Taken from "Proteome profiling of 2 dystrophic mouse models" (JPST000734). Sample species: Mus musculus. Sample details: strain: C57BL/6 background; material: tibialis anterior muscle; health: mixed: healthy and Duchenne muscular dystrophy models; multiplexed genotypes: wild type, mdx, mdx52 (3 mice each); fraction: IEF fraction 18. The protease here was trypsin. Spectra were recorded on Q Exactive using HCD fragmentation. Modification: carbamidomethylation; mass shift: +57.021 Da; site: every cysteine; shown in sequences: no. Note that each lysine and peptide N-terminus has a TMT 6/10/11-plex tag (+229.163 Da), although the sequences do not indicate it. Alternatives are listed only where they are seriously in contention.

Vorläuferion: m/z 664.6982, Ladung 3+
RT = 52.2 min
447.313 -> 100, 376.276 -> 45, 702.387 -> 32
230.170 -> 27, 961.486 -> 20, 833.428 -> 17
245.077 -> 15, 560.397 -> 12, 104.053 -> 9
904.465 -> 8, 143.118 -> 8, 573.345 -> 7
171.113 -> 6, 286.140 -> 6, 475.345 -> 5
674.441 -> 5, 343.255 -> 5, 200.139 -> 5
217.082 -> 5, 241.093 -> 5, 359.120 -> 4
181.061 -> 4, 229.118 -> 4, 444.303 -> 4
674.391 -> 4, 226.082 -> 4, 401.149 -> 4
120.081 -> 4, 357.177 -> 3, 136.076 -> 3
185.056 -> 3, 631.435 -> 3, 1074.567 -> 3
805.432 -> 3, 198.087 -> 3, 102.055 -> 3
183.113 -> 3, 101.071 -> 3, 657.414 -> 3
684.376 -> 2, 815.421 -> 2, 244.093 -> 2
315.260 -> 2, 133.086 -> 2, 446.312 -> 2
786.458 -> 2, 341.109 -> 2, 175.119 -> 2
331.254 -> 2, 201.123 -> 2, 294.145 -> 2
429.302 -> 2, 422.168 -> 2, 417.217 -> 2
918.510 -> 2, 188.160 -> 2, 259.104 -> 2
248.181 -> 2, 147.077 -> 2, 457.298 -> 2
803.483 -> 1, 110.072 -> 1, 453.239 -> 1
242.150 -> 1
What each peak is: y1 +K at 376.276, y2 +A at 447.313, y3 +I at 560.397, y4 +N at 674.441, y5 +E at 803.483, y6 +D at 918.510, b1 +L at 343.255, b2 +T at 444.303, b3 +E at 573.345, b4 +E at 702.387, b5 +M at 833.428, b6 +A at 904.465, b7 +G at 961.486, b8 +L at 1074.567, y2-H2O at 429.302, y4-NH3 at 657.414, y5-NH3 at 786.458, b4-H2O at 684.376, b5-H2O at 815.421, a1 at 315.260, a4 at 674.391, a5 at 805.432, internal GL-CO at 143.118, internal GL at 171.113, internal LD-CO at 201.123, internal DE-CO at 217.082, internal EN-H2O at 226.082, internal LD at 229.118, internal AGL at 242.150, internal EN at 244.093, internal DE at 245.077, internal GLD at 286.140, internal DEN-H2O at 341.109, internal ENI at 357.177, internal DEN at 359.120, imm E at 102.055, imm M at 104.053, cleaved tag at 230.170
What it could be:
  LTEEMAGLDENIAK | firm
Modified residues: only the fixed ones
Molecular formula: C80[13C]8H148N18[15N]2O29S
Monoisotopic mass: 1991.0651 Da
Precursor mass error: +3.9 ppm
Matched intensity: 85%
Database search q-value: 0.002
Neutral mass: 1991.073 Da
Residues the ladder does not order: none